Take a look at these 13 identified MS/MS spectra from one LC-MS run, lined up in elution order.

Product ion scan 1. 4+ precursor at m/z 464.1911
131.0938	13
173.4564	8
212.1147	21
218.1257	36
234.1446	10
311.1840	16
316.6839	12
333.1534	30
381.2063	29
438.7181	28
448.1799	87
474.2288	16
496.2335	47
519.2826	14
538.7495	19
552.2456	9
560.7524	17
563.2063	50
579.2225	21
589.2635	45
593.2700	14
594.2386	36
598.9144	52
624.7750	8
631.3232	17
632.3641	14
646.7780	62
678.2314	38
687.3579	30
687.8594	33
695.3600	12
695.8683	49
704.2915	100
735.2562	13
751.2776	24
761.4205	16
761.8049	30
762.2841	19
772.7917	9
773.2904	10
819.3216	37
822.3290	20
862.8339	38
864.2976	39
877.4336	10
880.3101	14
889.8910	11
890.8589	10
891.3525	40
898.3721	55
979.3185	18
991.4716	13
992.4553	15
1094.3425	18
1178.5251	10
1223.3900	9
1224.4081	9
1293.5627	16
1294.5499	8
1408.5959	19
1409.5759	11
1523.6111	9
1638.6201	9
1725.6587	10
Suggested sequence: GHVAHLEDDEGDDDDSK (prob. 0.99)
Explained peaks: 131.0938 is z1, 212.1147 is c2, 218.1257 is z2, 234.1446 is y2, 311.1840 is c3, 316.6839 is c6²⁺, 333.1534 is z3, 381.2063 is c7²⁺, 438.7181 is c8²⁺, 448.1799 is z4, 496.2335 is c9²⁺, 519.2826 is c5, 560.7524 is c10²⁺, 563.2063 is z5, 579.2225 is y5, 589.2635 is c11²⁺, 594.2386 is z16³⁺, 632.3641 is c6, 646.7780 is c12²⁺, 678.2314 is z6, 704.2915 is c13²⁺, 735.2562 is z7, 751.2776 is y7, 761.8049 is c14²⁺, 772.7917 is z14²⁺, 773.2904 is z14²⁺ isotope, 819.3216 is c15²⁺, 822.3290 is z15²⁺, 862.8339 is c16²⁺, 864.2976 is z8, 880.3101 is y8, 890.8589 is z16²⁺, 979.3185 is z9, 991.4716 is c9, 1094.3425 is z10, 1223.3900 is z11, 1224.4081 is z11+H

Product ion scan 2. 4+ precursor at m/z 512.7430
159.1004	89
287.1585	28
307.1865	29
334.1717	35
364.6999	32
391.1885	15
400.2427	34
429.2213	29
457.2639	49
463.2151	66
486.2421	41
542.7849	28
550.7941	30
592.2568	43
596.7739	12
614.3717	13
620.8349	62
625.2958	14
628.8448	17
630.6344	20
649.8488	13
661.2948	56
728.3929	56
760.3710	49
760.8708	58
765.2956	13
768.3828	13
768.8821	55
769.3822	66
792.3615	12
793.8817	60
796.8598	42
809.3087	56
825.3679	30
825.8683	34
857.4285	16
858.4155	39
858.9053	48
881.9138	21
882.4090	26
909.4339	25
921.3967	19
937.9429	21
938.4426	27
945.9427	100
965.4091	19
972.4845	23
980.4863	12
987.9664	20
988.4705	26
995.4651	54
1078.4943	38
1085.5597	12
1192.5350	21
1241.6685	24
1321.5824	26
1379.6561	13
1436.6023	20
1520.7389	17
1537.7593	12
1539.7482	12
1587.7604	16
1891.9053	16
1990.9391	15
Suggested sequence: GTGTEEC(cam)GRINEDRGIQR (prob. 0.99)
Explained peaks: 159.1004 is z1, 287.1585 is z2, 307.1865 is z5²⁺, 334.1717 is c4, 364.6999 is z6²⁺, 400.2427 is z3, 429.2213 is z7²⁺, 457.2639 is z4, 463.2151 is c5, 486.2421 is z8²⁺, 542.7849 is z9²⁺, 592.2568 is c6, 596.7739 is c11²⁺, 614.3717 is z5+H, 620.8349 is z10²⁺, 625.2958 is z16³⁺, 661.2948 is c12²⁺, 728.3929 is z6, 793.8817 is z13²⁺, 796.8598 is c14²⁺, 809.3087 is c8, 825.3679 is c15²⁺, 825.8683 is c15²⁺ isotope, 857.4285 is z7, 881.9138 is c16²⁺, 882.4090 is c16²⁺ isotope, 945.9427 is c17²⁺, 965.4091 is c9, 972.4845 is z8+H, 987.9664 is z17²⁺, 988.4705 is z17²⁺ isotope, 1078.4943 is c10, 1192.5350 is c11, 1241.6685 is z10+H, 1321.5824 is c12, 1436.6023 is c13, 1587.7604 is z13+H, 1990.9391 is y17

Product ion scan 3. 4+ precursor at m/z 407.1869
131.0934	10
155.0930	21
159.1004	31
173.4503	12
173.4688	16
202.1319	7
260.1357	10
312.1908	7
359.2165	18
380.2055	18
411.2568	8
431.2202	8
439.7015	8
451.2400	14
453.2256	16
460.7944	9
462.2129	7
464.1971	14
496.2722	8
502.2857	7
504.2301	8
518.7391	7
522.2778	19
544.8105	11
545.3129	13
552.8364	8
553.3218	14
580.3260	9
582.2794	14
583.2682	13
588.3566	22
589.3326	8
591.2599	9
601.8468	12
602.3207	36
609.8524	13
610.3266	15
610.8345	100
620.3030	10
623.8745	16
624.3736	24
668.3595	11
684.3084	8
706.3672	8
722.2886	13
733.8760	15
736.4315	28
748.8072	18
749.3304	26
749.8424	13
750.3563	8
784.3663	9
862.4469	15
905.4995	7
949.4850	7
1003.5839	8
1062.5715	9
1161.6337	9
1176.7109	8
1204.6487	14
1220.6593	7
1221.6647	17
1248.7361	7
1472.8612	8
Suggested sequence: DTETRERMEAMEK (prob. 0.99)
Explained peaks: 131.0934 is z1, 260.1357 is z2, 439.7015 is z7²⁺, 453.2256 is c7²⁺, 462.2129 is z4, 464.1971 is c4, 504.2301 is z8²⁺, 518.7391 is c8²⁺, 582.2794 is z9²⁺, 583.2682 is c9²⁺, 591.2599 is z5, 620.3030 is c5, 684.3084 is c11²⁺, 722.2886 is z6, 749.3304 is c6

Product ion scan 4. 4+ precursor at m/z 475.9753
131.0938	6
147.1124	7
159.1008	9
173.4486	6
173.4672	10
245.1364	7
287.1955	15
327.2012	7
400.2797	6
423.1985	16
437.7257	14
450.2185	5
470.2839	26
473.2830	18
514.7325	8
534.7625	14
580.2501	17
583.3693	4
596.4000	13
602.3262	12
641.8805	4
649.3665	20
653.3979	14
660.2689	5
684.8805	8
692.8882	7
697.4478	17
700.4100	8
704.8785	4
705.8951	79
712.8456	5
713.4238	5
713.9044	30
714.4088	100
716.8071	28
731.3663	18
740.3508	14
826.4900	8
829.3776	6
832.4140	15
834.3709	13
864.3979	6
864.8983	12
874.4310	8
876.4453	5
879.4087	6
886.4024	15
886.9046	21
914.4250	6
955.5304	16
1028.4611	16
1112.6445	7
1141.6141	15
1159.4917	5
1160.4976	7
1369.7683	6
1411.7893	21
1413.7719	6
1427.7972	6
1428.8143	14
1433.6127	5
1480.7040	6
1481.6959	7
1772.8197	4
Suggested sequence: QYNAPNEHGMC(cam)IKPNK (prob. 0.99)
Explained peaks: 131.0938 is z1, 147.1124 is y1, 245.1364 is z2, 423.1985 is c3, 437.7257 is z7²⁺, 470.2839 is z4, 514.7325 is c9²⁺, 534.7625 is z9²⁺, 580.2501 is c10²⁺, 583.3693 is z5, 660.2689 is c11²⁺, 716.8071 is c12²⁺, 740.3508 is z13²⁺, 829.3776 is c14²⁺, 834.3709 is c7, 874.4310 is z7, 886.4024 is c15²⁺, 886.9046 is c15²⁺ isotope, 1028.4611 is c9, 1159.4917 is c10, 1160.4976 is c10 isotope, 1480.7040 is z13+H, 1481.6959 is z13+H isotope, 1772.8197 is y15

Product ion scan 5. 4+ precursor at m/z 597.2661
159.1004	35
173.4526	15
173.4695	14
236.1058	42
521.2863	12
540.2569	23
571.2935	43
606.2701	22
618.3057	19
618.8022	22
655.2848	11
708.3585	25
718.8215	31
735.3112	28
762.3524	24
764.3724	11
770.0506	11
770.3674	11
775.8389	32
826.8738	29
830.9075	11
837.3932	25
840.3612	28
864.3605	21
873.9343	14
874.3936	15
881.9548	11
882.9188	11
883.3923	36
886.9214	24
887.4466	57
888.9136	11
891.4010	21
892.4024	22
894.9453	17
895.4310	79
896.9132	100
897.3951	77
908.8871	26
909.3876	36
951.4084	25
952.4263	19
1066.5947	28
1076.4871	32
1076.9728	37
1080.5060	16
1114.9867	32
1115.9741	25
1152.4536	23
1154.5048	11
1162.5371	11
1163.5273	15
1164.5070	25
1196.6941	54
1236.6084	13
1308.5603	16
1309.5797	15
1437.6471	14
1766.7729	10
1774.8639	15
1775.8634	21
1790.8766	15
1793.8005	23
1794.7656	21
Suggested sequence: M(ox)ASPWEESSNRQNEHEVSPR (prob. 0.99)
Explained peaks: 159.1004 is z1, 236.1058 is c2, 540.2569 is z9²⁺, 571.2935 is z5, 606.2701 is c5, 618.3057 is z10²⁺, 618.8022 is z10²⁺ isotope, 708.3585 is z6, 718.8215 is c12²⁺, 735.3112 is c6, 762.3524 is z13²⁺, 775.8389 is c13²⁺, 826.8738 is z14²⁺, 837.3932 is z7, 840.3612 is c14²⁺, 864.3605 is c7, 891.4010 is z15²⁺, 908.8871 is c15²⁺, 909.3876 is c15²⁺ isotope, 1076.4871 is z18²⁺, 1080.5060 is z9+H, 1114.9867 is c19²⁺, 1152.4536 is c10, 1236.6084 is z10+H, 1308.5603 is c11

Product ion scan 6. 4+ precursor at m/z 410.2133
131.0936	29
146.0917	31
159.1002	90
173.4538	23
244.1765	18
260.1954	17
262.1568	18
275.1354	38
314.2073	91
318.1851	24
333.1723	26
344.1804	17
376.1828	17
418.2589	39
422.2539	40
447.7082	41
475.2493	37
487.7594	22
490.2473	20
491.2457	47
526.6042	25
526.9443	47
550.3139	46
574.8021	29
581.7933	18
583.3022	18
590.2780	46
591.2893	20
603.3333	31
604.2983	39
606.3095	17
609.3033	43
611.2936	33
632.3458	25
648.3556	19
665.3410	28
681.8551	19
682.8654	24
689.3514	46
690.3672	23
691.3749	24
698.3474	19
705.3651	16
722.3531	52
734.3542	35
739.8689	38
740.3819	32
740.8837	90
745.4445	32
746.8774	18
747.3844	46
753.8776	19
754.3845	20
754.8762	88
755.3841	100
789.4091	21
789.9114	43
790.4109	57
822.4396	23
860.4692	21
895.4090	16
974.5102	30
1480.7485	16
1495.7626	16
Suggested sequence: IMRDVIDGGDQYKK (prob. 0.99)
Explained peaks: 131.0936 is z1, 260.1954 is z2+H, 262.1568 is c2, 333.1723 is z5²⁺, 418.2589 is c3, 422.2539 is z3, 447.7082 is z8²⁺, 487.7594 is c9²⁺, 550.3139 is z4, 609.3033 is c11²⁺, 611.2936 is z11²⁺, 632.3458 is c5, 665.3410 is z5, 689.3514 is z12²⁺, 722.3531 is z6, 745.4445 is c6, 754.8762 is c13²⁺, 755.3841 is c13²⁺ isotope, 860.4692 is c7, 974.5102 is c9

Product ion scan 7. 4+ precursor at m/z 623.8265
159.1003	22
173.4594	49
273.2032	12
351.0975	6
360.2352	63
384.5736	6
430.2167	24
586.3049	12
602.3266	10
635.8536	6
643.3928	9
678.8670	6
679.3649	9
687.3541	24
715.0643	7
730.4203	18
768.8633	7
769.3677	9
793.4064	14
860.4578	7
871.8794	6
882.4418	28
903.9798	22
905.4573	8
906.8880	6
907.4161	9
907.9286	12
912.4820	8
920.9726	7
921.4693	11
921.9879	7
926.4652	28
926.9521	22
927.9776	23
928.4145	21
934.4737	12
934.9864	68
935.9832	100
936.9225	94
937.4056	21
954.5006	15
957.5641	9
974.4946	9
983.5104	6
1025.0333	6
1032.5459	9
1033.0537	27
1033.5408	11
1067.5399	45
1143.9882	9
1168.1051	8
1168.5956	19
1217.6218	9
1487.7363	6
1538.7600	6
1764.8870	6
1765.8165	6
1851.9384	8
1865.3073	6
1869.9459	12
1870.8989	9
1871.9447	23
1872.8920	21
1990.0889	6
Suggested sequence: RVSSVPSRAQSPSYVTSTGVSPSR (prob. 0.99)
Explained peaks: 159.1003 is z1, 273.2032 is c2, 360.2352 is c3, 430.2167 is z4, 586.3049 is z6, 602.3266 is y6, 643.3928 is c6, 678.8670 is c13²⁺, 679.3649 is c13²⁺ isotope, 687.3541 is z7, 730.4203 is c7, 860.4578 is c16²⁺, 882.4418 is z17²⁺, 903.9798 is c17²⁺, 954.5006 is c18²⁺, 957.5641 is c9, 974.4946 is z10, 1032.5459 is c20²⁺, 1067.5399 is z21²⁺, 1168.1051 is c23²⁺, 1764.8870 is z17+H

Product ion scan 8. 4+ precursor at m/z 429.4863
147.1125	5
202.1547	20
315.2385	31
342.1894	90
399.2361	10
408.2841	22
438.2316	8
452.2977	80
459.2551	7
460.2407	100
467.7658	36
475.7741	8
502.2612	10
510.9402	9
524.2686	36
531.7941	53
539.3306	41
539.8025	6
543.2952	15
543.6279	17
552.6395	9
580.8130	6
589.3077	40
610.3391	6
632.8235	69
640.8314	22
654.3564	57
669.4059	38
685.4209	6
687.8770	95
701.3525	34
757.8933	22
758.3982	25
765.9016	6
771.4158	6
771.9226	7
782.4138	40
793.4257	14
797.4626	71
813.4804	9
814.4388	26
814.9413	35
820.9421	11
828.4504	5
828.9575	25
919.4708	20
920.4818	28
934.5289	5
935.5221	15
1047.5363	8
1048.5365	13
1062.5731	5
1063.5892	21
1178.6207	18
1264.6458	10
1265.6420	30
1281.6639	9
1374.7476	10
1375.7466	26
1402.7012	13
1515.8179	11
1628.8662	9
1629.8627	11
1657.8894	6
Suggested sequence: ALLHSDQHQLLTNPK (prob. 0.99)
Explained peaks: 147.1125 is y1, 202.1547 is c2, 315.2385 is c3, 342.1894 is z3, 399.2361 is z7²⁺, 452.2977 is c4, 459.2551 is y4, 460.2407 is c8²⁺, 467.7658 is z8²⁺, 524.2686 is c9²⁺, 531.7941 is z9²⁺, 539.3306 is c5, 543.2952 is z14³⁺, 543.6279 is z14³⁺ isotope, 580.8130 is c10²⁺, 589.3077 is z10²⁺, 632.8235 is z11²⁺, 654.3564 is c6, 669.4059 is z6, 685.4209 is y6, 687.8770 is c12²⁺, 701.3525 is z12²⁺, 757.8933 is z13²⁺, 758.3982 is z13²⁺ isotope, 782.4138 is c7, 793.4257 is c14²⁺, 797.4626 is z7, 813.4804 is y7, 814.4388 is z14²⁺, 814.9413 is z14²⁺ isotope, 919.4708 is c8, 934.5289 is z8, 1047.5363 is c9, 1062.5731 is z9, 1063.5892 is z9+H, 1178.6207 is z10+H, 1264.6458 is z11, 1265.6420 is z11+H, 1374.7476 is c12, 1402.7012 is z12+H, 1628.8662 is z14+H, 1629.8627 is z14+H isotope

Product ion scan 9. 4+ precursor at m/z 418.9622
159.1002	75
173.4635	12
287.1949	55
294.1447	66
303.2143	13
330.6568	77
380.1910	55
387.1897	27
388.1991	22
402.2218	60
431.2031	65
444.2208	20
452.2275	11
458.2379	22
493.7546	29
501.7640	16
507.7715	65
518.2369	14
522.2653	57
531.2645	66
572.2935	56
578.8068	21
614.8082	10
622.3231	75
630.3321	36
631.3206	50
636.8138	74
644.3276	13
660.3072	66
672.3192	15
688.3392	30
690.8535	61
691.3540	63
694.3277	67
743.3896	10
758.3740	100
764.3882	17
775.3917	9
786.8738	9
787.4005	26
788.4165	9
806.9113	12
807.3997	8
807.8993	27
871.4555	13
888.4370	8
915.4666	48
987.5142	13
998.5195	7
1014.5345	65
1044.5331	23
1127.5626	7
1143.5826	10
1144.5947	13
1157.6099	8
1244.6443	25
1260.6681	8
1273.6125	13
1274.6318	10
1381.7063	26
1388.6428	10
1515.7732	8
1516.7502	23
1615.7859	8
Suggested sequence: EFHSIGVQVEEDKR (prob. 0.99)
Explained peaks: 159.1002 is z1, 287.1949 is z2, 294.1447 is c2, 303.2143 is y2, 330.6568 is z5²⁺, 380.1910 is z6²⁺, 402.2218 is z3, 431.2031 is c3, 444.2208 is z7²⁺, 458.2379 is c8²⁺, 493.7546 is z8²⁺, 507.7715 is c9²⁺, 518.2369 is c4, 522.2653 is z9²⁺, 531.2645 is z4, 572.2935 is c10²⁺, 578.8068 is z10²⁺, 622.3231 is z11²⁺, 631.3206 is c5, 636.8138 is c11²⁺, 660.3072 is z5, 688.3392 is c6, 690.8535 is z12²⁺, 691.3540 is z12²⁺ isotope, 694.3277 is c12²⁺, 758.3740 is c13²⁺, 764.3882 is z13²⁺, 775.3917 is y6, 888.4370 is z7+H, 915.4666 is c8, 987.5142 is z8+H, 1014.5345 is c9, 1044.5331 is z9+H, 1143.5826 is c10, 1144.5947 is c10 isotope, 1157.6099 is z10+H, 1244.6443 is z11+H, 1381.7063 is z12+H

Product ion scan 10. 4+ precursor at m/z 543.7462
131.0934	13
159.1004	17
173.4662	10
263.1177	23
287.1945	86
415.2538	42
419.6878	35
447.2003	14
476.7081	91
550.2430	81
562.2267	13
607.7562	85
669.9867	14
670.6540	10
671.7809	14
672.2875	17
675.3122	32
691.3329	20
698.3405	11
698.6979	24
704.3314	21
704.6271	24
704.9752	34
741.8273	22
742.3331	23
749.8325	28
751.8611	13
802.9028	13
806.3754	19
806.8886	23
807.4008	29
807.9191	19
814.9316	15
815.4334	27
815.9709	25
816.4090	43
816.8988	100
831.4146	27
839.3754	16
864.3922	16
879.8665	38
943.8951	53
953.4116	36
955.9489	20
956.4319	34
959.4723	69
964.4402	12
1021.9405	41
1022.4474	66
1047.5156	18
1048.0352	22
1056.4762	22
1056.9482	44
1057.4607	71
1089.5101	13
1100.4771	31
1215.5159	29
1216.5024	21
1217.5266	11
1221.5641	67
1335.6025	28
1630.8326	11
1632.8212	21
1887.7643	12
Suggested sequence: NMSPDLRQDFNM(ox)M(ox)EQRK (prob. 0.99)
Explained peaks: 131.0934 is z1, 263.1177 is c2, 287.1945 is z2, 415.2538 is z3, 419.6878 is z6²⁺, 447.2003 is c4, 476.7081 is z7²⁺, 550.2430 is z8²⁺, 562.2267 is c5, 607.7562 is z9²⁺, 671.7809 is z10²⁺, 672.2875 is z10²⁺ isotope, 675.3122 is c6, 691.3329 is z5, 741.8273 is c12²⁺, 742.3331 is c12²⁺ isotope, 749.8325 is z11²⁺, 806.3754 is z12²⁺, 831.4146 is c7, 839.3754 is z6+H, 879.8665 is c14²⁺, 943.8951 is c15²⁺, 953.4116 is z7+H, 959.4723 is c8, 1021.9405 is c16²⁺, 1022.4474 is c16²⁺ isotope, 1215.5159 is z9+H, 1221.5641 is c10, 1335.6025 is c11

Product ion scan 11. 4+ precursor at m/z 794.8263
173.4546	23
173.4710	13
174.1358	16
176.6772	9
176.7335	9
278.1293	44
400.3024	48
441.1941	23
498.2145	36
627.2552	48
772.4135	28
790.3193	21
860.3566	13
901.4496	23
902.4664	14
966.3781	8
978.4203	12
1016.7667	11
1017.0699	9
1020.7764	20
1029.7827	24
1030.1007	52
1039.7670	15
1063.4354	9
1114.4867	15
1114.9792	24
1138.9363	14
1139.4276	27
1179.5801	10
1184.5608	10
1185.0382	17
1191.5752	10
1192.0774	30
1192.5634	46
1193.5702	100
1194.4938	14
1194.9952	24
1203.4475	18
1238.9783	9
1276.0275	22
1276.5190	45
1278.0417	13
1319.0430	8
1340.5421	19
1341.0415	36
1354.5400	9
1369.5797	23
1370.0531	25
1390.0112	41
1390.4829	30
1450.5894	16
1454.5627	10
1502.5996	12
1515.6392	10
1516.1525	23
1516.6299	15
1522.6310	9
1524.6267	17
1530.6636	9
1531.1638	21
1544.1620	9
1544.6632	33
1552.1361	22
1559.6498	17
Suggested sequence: RLLDPC(cam)EHQC(cam)DPETGEC(cam)LC(cam)YEGYM(ox)K (prob. 0.90)
Explained peaks: 174.1358 is c1, 278.1293 is z2, 400.3024 is c3, 441.1941 is z3, 498.2145 is z4, 627.2552 is z5, 772.4135 is c6, 790.3193 is z6, 901.4496 is c7, 1063.4354 is z8, 1114.4867 is c18²⁺, 1114.9792 is c18²⁺ isotope, 1138.9363 is z18²⁺, 1194.4938 is c19²⁺, 1194.9952 is c19²⁺ isotope, 1203.4475 is z19²⁺, 1276.0275 is c20²⁺, 1276.5190 is c20²⁺ isotope, 1340.5421 is c21²⁺, 1341.0415 is c21²⁺ isotope, 1450.5894 is c23²⁺, 1502.5996 is z24²⁺

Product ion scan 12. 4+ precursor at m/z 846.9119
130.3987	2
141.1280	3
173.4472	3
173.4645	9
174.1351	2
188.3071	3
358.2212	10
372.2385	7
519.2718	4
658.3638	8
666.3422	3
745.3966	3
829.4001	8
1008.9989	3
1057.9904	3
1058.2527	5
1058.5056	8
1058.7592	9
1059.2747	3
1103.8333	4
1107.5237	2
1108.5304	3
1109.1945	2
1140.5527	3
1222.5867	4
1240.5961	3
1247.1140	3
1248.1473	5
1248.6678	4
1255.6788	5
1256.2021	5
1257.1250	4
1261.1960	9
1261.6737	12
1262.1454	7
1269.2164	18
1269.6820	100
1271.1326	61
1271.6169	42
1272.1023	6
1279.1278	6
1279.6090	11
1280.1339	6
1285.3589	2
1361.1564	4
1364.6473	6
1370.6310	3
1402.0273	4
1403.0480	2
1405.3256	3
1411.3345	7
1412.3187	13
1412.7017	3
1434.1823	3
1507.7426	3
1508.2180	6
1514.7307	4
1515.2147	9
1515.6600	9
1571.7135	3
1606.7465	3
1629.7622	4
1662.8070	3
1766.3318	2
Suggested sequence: RTPM(ox)FYNYTYAPEDTEVLRPYSNVSNLK (prob. 0.90)
Explained peaks: 174.1351 is c1, 358.2212 is z3, 372.2385 is c3, 519.2718 is c4, 658.3638 is z6, 666.3422 is c5, 745.3966 is z7, 829.4001 is c6, 1140.5527 is z20²⁺, 1279.1278 is z22²⁺, 1364.6473 is c22²⁺, 1370.6310 is c10, 1434.1823 is z24²⁺, 1514.7307 is c25²⁺, 1571.7135 is c26²⁺, 1606.7465 is z27²⁺

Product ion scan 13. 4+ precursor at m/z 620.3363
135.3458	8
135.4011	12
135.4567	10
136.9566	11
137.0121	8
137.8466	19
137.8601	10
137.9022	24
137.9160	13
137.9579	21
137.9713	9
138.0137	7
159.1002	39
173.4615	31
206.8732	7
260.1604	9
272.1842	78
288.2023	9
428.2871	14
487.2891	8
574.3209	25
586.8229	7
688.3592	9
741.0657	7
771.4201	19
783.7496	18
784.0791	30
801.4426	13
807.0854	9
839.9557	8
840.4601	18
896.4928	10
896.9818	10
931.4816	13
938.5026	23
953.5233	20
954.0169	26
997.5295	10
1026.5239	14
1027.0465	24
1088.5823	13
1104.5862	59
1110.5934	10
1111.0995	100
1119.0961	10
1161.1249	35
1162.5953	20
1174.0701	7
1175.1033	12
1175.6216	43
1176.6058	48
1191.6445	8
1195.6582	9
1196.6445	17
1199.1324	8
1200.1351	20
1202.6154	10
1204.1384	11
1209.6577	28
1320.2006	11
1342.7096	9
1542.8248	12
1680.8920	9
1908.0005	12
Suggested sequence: IENISNLHQLQMLELGSNRIR (prob. 0.99)
Explained peaks: 159.1002 is z1, 260.1604 is c2, 272.1842 is z2, 288.2023 is y2, 428.2871 is z3, 487.2891 is c4, 574.3209 is c5, 586.8229 is z10²⁺, 688.3592 is c6, 771.4201 is z13²⁺, 783.7496 is z20³⁺, 784.0791 is z20³⁺ isotope, 801.4426 is c7, 839.9557 is z14²⁺, 896.4928 is z15²⁺, 938.5026 is c8, 953.5233 is z16²⁺, 954.0169 is z16²⁺ isotope, 1026.5239 is c18²⁺, 1104.5862 is c19²⁺, 1110.5934 is z19²⁺, 1161.1249 is c20²⁺, 1175.1033 is z20²⁺, 1680.8920 is c14

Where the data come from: The sample originates from Mus musculus. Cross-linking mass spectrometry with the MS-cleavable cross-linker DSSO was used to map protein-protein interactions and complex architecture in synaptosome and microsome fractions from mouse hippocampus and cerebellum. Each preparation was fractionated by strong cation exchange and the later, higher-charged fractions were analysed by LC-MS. Conditions of this sample: run type: fraction series; strain: C57BL/6; material: hippocampus; extract: synaptosome fraction; treatment: DSSO cross-linking; fraction: SCX fraction 19. Digest: trypsin. The instrument in this experiment was LTQ Orbitrap Elite; ions were fragmented by ETD.